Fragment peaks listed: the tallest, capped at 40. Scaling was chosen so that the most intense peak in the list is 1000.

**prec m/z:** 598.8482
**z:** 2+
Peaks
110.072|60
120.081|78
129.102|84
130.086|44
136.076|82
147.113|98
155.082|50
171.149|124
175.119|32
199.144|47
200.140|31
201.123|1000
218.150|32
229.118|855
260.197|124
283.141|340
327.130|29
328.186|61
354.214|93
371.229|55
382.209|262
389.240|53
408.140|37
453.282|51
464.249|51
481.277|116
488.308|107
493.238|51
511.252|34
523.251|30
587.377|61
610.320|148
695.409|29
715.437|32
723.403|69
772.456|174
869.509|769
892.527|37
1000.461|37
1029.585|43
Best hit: DLVPGQVVELK, probability 99%
Modified residues: none
Matched intensity: 84%
Assigned peaks: y1+ at 147.11; y2+ at 260.20; y3+ at 389.24; y4+ at 488.31; y5+ at 587.38; y6+ at 715.44; y7+ at 772.46; y8+ at 869.51; b2+ at 229.12; b3+ at 328.19; b6+ at 610.32; y1-H2O+ at 129.10; y1-NH3+ at 130.09; y3-H2O+ at 371.23; b5-H2O+ at 464.25; a2+ at 201.12; int. PG at 155.08; int. VV-CO at 171.15; int. VV at 199.14; int. PGQ at 283.14; int. VPGQ at 382.21; int. PGQVV at 481.28

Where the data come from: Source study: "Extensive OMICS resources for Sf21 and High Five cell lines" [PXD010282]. The study covers Spodoptera frugiperda and Trichoplusia ni. enzyme=trypsin. Charge deconvolution was applied to those fragments whose charge was readable.